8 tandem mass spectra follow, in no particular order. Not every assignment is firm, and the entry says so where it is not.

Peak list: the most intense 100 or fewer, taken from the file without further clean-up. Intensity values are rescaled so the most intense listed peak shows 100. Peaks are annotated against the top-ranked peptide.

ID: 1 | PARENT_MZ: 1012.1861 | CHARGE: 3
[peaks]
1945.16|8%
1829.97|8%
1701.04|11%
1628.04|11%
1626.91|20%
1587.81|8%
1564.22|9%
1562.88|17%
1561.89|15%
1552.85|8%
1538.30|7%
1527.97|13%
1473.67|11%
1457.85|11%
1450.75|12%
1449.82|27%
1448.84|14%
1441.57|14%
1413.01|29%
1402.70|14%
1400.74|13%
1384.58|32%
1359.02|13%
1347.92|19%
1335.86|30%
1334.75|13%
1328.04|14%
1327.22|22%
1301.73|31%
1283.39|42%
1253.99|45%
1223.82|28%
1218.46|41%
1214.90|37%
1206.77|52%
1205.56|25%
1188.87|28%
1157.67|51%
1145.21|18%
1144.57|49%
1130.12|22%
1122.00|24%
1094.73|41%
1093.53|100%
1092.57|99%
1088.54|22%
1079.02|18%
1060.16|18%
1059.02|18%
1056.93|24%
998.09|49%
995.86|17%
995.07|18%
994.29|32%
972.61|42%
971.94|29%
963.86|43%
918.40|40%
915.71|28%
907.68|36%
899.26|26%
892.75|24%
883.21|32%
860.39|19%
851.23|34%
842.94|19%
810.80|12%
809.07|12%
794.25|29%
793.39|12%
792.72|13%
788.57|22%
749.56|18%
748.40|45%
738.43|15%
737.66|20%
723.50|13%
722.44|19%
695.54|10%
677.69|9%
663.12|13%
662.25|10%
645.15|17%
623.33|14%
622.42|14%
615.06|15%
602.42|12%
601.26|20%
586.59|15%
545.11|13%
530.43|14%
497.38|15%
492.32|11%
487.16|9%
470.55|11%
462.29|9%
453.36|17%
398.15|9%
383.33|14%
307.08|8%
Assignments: y3 +NNK[Label:13C(6)15N(2)] at 383.33; y4 +F at 530.43; y5 +A at 601.26; y6 +F at 748.40; y8 +GI at 918.40; y10 +SS at 1092.57; y12 +EI at 1334.75; y13 +N at 1448.84; y14 +I at 1561.89; y20 2+ at 1122.00; y22 2+ +DA at 1214.90; b6 at 722.44; b7 +A at 793.39; b10 +TQA at 1093.53; b13 +EK[Label:13C(6)15N(2)]D at 1473.67; b13 2+ at 737.66; b14 2+ +I at 794.25; b15 +N at 1701.04; b15 2+ at 851.23; b16 +E at 1829.97; b16 2+ at 915.71; b19 2+ +ISS at 1059.02; b21 2+ +GI at 1144.57; b17 2+ or y17 2+ at 971.94; y6 isotope at 749.56; b10 isotope at 1094.73; y14 isotope at 1562.88
Possible sequences:
#1 IVEEK[Label:13C(6)15N(2)]DATQAEK[Label:13C(6)15N(2)]DINEISSGIFAFNNK[Label:13C(6)15N(2)] (99%)

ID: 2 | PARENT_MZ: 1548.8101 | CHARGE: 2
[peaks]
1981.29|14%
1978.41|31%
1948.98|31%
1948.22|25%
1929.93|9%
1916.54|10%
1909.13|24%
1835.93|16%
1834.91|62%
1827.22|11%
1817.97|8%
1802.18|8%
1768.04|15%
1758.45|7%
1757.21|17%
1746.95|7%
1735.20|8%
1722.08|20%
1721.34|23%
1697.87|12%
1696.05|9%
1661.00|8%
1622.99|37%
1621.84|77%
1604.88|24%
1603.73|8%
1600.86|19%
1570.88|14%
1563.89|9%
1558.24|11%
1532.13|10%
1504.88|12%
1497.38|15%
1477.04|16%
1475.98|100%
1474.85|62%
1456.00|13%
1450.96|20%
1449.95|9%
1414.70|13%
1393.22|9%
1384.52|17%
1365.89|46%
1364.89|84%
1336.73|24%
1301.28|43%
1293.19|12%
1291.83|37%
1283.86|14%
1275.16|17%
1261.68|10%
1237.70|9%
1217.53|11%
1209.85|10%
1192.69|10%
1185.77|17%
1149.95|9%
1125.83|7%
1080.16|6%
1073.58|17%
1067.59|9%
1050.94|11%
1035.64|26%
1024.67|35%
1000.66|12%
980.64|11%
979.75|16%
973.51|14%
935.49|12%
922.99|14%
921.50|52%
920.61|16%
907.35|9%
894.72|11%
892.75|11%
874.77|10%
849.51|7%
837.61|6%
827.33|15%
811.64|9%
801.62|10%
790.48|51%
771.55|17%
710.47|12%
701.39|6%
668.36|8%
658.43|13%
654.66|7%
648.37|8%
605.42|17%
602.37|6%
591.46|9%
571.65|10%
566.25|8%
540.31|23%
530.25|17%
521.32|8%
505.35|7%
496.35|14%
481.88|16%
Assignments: y10 at 1261.68; b5 at 648.37; y13-NH3 at 1621.84; y26-H2O 2+ at 1475.98; b17-H2O at 1817.97; b9 or y8 at 1073.58; y13-NH3 isotope at 1622.99
Possible sequences:
#1 QLQDYLLQAGALGSTEFTSMR[Label:13C(6)15N(4)]EVINR[Label:13C(6)15N(4)]K[Label:13C(6)15N(2)] (55%)

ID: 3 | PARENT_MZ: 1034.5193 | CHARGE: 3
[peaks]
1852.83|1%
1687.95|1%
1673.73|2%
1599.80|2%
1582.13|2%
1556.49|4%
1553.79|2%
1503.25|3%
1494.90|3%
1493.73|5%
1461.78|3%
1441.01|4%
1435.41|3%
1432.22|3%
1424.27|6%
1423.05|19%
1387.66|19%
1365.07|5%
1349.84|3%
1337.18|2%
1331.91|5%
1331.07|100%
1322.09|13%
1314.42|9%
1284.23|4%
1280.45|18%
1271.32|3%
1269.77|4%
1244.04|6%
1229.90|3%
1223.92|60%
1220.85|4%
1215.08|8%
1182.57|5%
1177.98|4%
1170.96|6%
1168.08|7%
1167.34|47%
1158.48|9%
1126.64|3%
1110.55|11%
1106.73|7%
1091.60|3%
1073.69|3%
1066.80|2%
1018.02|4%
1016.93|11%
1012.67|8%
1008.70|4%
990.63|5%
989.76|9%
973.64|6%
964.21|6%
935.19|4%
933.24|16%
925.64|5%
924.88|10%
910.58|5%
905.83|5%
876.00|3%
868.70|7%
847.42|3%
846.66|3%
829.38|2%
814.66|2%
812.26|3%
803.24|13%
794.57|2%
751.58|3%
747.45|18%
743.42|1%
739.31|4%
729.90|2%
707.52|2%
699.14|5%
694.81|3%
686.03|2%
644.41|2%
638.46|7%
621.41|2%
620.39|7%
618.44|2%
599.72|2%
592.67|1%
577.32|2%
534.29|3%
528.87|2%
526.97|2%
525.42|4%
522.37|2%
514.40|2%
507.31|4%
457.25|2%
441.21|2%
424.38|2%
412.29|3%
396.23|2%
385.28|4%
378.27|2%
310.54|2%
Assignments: y3 +LSR[Label:13C(6)15N(4)] at 385.28; y4 +E at 514.40; y12 at 1493.73; y12 2+ at 747.45; y14 2+ +LE at 868.70; y15 2+ +E at 933.24; y16 2+ +L at 989.76; y19 2+ +NQL at 1167.34; y20 2+ +L at 1223.92; y21 2+ +I at 1280.45; y22 2+ +T at 1331.07; y23 2+ +I at 1387.66; y24 2+ +A at 1423.05; y13-H2O 2+ or y13-NH3 2+ at 803.24; y19-H2O 2+ or y19-NH3 2+ at 1158.48; y20-NH3 2+ or y20-H2O 2+ at 1215.08; y22-H2O 2+ or y22-NH3 2+ at 1322.09; y12 isotope at 1494.90
Possible sequences:
#1 EQAITILNQLLELEPSNENWHDELSR[Label:13C(6)15N(4)] (99%)

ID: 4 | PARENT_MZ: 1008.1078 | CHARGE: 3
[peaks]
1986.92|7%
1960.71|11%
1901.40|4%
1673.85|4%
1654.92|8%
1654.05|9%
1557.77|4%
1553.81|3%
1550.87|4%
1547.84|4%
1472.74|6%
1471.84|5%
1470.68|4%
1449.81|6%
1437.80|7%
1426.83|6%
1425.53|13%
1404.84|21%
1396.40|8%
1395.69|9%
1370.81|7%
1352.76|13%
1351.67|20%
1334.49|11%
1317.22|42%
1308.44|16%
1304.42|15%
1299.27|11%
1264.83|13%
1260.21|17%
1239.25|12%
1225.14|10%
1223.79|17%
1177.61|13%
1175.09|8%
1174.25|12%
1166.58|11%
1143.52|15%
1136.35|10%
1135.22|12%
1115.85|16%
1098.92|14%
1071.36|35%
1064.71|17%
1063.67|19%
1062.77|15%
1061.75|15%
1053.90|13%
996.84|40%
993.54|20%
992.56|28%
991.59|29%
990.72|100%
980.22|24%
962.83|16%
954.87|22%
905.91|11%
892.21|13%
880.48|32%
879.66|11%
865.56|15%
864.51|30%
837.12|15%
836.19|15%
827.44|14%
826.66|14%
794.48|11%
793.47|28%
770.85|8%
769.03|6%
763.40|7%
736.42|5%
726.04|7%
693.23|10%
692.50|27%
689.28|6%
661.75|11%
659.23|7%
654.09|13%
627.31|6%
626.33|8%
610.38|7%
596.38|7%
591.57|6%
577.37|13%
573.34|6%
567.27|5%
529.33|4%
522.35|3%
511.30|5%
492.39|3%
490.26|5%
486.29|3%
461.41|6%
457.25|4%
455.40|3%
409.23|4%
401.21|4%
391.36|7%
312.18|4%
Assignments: y3 +SER at 391.36; y4 +V at 490.26; y5 +S at 577.37; y6 +D at 692.50; y7 +T at 793.47; y8 +A at 864.51; y9 +Q at 992.56; y10 +A at 1063.67; y11 +N at 1177.61; y22 2+ at 1174.25; y24 2+ +AT at 1260.21; y25 2+ +N at 1317.22; b8 at 763.40; b14 at 1470.68; b15 +S at 1557.77; b22 2+ at 1115.85; b24 2+ +TD at 1223.79; y17-H2O 2+ at 892.21; b5-H2O at 486.29; b21-H2O 2+ at 1071.36; y7 isotope at 794.48; y8 isotope at 865.56; y9 isotope at 993.54
Possible sequences:
#1 NTSSNATSKDESFTSNSSNAQATDSVSER (99%)

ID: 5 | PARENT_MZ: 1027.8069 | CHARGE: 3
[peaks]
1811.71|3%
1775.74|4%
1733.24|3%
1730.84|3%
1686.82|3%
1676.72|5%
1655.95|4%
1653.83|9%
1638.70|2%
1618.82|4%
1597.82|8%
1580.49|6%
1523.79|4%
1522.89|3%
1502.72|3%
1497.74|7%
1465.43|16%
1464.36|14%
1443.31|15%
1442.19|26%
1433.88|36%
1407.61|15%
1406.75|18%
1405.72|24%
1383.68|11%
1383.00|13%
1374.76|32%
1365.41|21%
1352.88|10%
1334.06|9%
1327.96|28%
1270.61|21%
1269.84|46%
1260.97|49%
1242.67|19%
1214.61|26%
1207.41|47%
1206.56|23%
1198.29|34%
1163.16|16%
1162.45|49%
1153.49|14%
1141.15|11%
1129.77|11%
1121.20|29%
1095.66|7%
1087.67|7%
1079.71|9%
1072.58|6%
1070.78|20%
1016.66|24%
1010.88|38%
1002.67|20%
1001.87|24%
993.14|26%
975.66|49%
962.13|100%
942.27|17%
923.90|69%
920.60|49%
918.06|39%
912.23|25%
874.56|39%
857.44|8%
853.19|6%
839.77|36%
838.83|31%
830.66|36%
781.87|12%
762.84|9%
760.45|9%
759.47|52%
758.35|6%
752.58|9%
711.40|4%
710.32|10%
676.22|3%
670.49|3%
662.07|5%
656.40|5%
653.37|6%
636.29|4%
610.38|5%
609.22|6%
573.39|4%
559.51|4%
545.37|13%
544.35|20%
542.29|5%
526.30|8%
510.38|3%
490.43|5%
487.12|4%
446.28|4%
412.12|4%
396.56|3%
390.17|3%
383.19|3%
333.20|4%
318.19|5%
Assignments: y2 +YK[Label:13C(6)15N(2)] at 318.19; y4 +PE at 544.35; y6 +SQ at 759.47; y7 +D at 874.56; y10 +GK[Label:13C(6)15N(2)]F at 1214.61; y14 at 1676.72; y14 2+ at 838.83; y15 2+ +Y at 920.60; y16 2+ +Y at 1001.87; y17 2+ +H at 1070.78; y18 2+ +T at 1121.20; y21 2+ +GGG at 1206.56; y23 2+ +NQ at 1327.96; y24 3+ +N at 923.90; y25 2+ +D at 1442.19; y25 3+ at 962.13; b5 at 542.29; b6 +Q at 670.49; b10 at 942.27; b11 +H at 1079.71; b12 +Y at 1242.67; b13 +Y at 1405.72; b14 +P at 1502.72; b16 +NN at 1730.84; b21 2+ at 1162.45; b23 2+ +SQ at 1269.84; b25 2+ +PE at 1383.00; b26 2+ +Y at 1464.36; y4-H2O at 526.30; y16-H2O 2+ at 993.14; b6-NH3 at 653.37; b7-NH3 at 710.32; b20-H2O 2+ at 1095.66; b7-NH3 isotope at 711.40; y6 isotope at 760.45; b13 isotope at 1406.75
Possible sequences:
#1 VVDNNQGGGTHYYPNNHGK[Label:13C(6)15N(2)]FDSQPEYK[Label:13C(6)15N(2)] (99%)

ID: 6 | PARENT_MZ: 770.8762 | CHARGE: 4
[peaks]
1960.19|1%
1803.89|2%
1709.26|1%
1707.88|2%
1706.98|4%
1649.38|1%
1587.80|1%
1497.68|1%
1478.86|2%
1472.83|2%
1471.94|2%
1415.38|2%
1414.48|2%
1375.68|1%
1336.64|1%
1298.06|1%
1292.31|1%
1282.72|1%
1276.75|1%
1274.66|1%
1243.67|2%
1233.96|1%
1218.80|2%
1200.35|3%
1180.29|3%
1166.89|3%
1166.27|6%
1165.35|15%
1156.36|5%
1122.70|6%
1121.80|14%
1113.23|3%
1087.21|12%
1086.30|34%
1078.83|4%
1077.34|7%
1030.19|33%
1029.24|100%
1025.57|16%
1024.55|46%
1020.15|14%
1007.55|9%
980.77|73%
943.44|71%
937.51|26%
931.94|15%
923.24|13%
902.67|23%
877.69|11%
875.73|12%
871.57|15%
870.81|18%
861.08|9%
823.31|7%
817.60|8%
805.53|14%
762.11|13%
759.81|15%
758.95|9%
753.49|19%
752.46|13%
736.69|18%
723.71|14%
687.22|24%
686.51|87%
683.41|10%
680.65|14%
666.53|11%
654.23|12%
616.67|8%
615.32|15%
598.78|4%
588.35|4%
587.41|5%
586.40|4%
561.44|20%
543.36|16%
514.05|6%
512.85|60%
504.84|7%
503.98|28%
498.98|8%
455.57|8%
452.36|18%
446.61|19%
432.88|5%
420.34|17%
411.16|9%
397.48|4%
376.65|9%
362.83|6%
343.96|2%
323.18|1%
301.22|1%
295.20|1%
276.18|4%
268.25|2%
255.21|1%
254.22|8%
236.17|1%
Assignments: y2 +VK[Label:13C(6)15N(2)] at 254.22; y7 at 683.41; y11 2+ at 598.78; y14 2+ +SST at 736.69; y16 2+ +YD at 875.73; y17 2+ +L at 931.94; y18 2+ +P at 980.77; y18 3+ at 654.23; y19 2+ +P at 1029.24; y19 3+ at 686.51; y20 2+ +N at 1086.30; y21 2+ +A at 1121.80; y22 2+ +S at 1165.35; b4 at 452.36; b5 +Y at 615.32; b6 +H at 752.46; b6 2+ at 376.65; b7 2+ +S at 420.34; b9 +AN at 1024.55; b9 2+ at 512.85; b10 2+ +P at 561.44; b14 2+ at 805.53; y17-H2O 2+ at 923.24; y19-H2O 2+ at 1020.15; y22-H2O 2+ at 1156.36; a5 at 587.41; b12 2+ or y7-NH3 at 666.53; b9-NH3 or b18-H2O 2+ at 1007.55; b9 isotope at 1025.57
Possible sequences:
#1 R[Label:13C(6)15N(4)]GVEYHSANPPLYDSSTFHQTSLGGDVK[Label:13C(6)15N(2)] (99%)

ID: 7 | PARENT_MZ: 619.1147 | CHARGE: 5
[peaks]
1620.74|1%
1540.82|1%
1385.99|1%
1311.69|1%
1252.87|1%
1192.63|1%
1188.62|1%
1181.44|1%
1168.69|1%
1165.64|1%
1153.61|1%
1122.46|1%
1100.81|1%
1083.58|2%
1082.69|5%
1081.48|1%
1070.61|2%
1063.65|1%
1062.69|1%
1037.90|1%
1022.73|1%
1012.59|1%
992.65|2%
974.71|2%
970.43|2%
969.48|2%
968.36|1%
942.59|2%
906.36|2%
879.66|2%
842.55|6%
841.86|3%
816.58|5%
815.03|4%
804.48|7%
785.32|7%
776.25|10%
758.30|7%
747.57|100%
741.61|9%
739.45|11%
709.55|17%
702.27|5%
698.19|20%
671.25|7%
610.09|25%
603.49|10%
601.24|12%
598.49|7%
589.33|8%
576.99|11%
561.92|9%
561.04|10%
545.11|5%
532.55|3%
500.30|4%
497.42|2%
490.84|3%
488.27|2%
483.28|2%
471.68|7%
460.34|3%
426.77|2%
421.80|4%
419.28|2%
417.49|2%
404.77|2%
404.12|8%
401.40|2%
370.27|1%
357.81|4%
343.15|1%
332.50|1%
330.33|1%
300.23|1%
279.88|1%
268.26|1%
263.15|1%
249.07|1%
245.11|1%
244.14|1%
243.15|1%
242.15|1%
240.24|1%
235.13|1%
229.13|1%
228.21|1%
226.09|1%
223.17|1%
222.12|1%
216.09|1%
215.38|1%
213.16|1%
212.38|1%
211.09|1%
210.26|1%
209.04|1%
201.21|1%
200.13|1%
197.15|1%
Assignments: y4 at 488.27; y5 +I at 601.24; y6 +P at 698.19; y7 +S at 785.32; b6 at 758.30
Possible sequences:
#1 EYHEAKGSQLPKMFGFQAEGASPIVQNK (30%)
#2 HIESTNGINDDDVIVTHDAVR[Label:13C(6)15N(4)]PFLTHR[Label:13C(6)15N(4)] (15%)
Another sequence also explains some of the peaks.

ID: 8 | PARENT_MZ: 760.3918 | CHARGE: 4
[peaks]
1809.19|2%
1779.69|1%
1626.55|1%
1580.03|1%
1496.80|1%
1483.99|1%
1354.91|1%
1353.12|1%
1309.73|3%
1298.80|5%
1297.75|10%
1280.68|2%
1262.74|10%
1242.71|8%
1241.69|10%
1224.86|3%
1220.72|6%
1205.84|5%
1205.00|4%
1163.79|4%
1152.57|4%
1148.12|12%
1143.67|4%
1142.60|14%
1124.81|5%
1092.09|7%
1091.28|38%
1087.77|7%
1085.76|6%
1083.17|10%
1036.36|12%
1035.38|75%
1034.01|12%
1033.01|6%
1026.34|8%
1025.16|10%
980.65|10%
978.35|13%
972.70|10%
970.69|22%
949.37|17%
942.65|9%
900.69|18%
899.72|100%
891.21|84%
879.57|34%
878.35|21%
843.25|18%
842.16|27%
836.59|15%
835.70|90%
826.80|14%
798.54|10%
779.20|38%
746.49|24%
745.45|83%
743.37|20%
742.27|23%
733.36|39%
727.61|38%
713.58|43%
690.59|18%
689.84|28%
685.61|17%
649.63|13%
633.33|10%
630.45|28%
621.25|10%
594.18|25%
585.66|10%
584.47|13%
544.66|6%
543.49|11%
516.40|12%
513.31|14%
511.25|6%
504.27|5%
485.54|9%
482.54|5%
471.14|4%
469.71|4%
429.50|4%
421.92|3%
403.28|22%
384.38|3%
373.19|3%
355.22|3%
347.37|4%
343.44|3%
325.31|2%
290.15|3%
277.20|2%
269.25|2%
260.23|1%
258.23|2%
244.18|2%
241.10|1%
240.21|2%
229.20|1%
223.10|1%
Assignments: y2 +DR at 290.15; y3 +L at 403.28; y4 +L at 516.40; y5 +N at 630.45; y6 +D at 745.45; y6 2+ at 373.19; y8 +NL at 972.70; y9 +D at 1087.77; y11 +PI at 1297.75; y11 2+ at 649.63; y13 2+ +MK at 779.20; y14 2+ +L at 835.70; y15 2+ +Q at 899.72; y16 2+ +V at 949.37; y16 3+ at 633.33; y18 2+ +N[Deamidated]G at 1035.38; y19 3+ +Q at 733.36; y20 2+ +E at 1163.79; y26 3+ at 980.65; b3 +VDK at 343.44; b5 +GL at 513.31; b6 +A at 584.47; b8 2+ +EE at 421.92; b9 +Q at 970.69; b10 +N[Deamidated] at 1085.76; b10 2+ at 543.49; b11 +G at 1142.60; b12 +V at 1241.69; b12 2+ at 621.25; b13 2+ +Q at 685.61; b14 2+ +L at 742.27; b19 2+ at 1034.01; b19 3+ at 689.84; b20 2+ +N at 1091.28; b24 3+ at 879.57; y11-NH3 at 1280.68; b3-H2O at 325.31; b15-H2O 2+ at 798.54; b19-H2O 2+ at 1025.16; b24-H2O 2+ at 1309.73; b7 or y12 2+ at 713.58; a9 or y25 3+ at 942.65; y6 isotope at 746.49; b11 isotope at 1143.67; b12 isotope at 1242.71; y11 isotope at 1298.80
Possible sequences:
#1 VDKGLAEEQN[Deamidated]GVQLMKPIDNLDNLLDR (98%)

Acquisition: The biological source of the sample is Staphylococcus aureus subsp. aureus str. Newman. For digestion, trypsin was used. The fragment scans are low resolution (about ±0.5 m/z).